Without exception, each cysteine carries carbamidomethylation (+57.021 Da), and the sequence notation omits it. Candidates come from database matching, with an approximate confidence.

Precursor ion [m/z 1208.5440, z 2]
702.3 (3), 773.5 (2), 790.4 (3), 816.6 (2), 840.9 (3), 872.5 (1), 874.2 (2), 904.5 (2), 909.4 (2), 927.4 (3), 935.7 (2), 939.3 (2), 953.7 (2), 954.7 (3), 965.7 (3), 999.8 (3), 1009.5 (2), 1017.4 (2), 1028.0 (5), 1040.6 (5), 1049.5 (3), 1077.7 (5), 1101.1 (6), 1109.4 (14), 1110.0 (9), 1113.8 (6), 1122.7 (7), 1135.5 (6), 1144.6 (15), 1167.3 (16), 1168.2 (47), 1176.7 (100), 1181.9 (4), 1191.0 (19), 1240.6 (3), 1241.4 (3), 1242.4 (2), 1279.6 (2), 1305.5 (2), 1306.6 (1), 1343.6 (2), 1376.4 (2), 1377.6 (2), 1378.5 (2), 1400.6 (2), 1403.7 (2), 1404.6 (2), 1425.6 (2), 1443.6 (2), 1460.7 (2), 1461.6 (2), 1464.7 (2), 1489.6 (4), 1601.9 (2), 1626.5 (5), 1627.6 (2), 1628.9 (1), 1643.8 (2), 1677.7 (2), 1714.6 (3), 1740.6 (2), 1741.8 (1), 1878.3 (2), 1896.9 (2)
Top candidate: none found
Observed mass: 2415.073 Da

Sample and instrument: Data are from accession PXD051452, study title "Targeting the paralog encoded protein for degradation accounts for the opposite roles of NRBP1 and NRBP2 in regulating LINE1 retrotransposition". organism=Homo sapiens. Sample details: strain: MCF-7; material: cells; extract: immunoprecipitate, in-gel trypsin digest. Digested with trypsin. Fragment masses are of low resolution, good to about 0.5 m/z.